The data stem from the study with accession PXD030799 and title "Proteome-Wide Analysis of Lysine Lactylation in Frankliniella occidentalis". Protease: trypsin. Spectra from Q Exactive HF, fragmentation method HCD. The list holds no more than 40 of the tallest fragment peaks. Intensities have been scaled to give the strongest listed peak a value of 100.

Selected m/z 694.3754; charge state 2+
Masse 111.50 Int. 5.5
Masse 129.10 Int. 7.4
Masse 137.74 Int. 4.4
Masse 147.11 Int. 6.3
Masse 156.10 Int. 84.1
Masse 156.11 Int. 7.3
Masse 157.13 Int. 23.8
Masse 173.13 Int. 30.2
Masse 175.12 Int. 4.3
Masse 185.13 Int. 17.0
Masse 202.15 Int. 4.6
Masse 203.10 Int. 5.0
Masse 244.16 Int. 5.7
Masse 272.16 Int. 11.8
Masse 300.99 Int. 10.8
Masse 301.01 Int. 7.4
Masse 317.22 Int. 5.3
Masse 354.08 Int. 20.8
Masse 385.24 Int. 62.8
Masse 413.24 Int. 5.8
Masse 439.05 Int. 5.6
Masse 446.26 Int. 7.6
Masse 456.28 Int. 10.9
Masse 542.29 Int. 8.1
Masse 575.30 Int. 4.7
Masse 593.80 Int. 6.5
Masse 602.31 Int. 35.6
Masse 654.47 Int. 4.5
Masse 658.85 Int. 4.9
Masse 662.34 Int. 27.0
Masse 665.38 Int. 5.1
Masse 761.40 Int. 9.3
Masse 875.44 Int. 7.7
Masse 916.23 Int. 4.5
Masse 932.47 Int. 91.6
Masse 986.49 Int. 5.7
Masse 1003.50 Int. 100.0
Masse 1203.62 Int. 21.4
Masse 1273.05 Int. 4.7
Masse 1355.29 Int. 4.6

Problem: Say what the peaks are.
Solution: {"y1 +K": 147.11, "y3 +AV": 317.22, "y4 +E": 446.26, "y5 +E": 575.30, "y6 +S": 662.34, "y7 +V": 761.40, "y8 +N": 875.44, "y9 +G": 932.47, "y10 +A": 1003.50, "y11 +K[Lactyl]": 1203.62, "y11^2": 602.31, "y12^2 +L": 658.85, "b2 +AL": 185.13, "b3 +K[Lactyl]": 385.24, "b4 +A": 456.28, "y1-H2O": 129.10, "y11-NH3^2": 593.80, "a2": 157.13, "int K[Lactyl]A-CO": 244.16, "int K[Lactyl]A": 272.16}

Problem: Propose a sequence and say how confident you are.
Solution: ALK[Lactyl]AGNVSEEAVK
Est. probability: 0.90

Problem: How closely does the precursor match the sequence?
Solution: Theory gives m/z 694.3750; the error is then +0.6 ppm.